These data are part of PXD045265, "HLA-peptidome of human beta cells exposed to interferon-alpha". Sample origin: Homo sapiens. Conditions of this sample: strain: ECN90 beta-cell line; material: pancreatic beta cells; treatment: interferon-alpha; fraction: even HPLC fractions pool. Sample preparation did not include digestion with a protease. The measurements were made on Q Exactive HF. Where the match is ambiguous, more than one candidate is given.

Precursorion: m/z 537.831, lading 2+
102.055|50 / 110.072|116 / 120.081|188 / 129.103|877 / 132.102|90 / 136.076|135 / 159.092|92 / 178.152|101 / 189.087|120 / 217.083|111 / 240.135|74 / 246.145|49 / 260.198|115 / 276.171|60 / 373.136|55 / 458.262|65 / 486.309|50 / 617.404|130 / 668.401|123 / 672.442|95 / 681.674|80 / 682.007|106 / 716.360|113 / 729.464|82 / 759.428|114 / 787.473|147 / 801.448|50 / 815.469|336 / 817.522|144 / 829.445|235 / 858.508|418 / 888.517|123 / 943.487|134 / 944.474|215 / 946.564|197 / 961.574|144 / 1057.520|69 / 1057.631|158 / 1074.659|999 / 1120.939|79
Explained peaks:
132.102  y1 +I
260.198  y2 +K
617.404  y5 +PLF
817.522  y7 +SL
946.564  y8 +E
458.262  b4
668.401  b6 +PL
815.469  b7 +F
240.135  b2-18
787.473  a7
1074.659  parent
486.309  internal-PLFK
102.055  imm(E)
120.081  imm(F)
Candidates:
#1 KESLPLFKI (confident)
PTMs: none
Intensity explained: 41%
Cleavages seen: 6 of 8
Protein's organism: Homo sapiens
Order taken from the database: S3-L4, P5-L6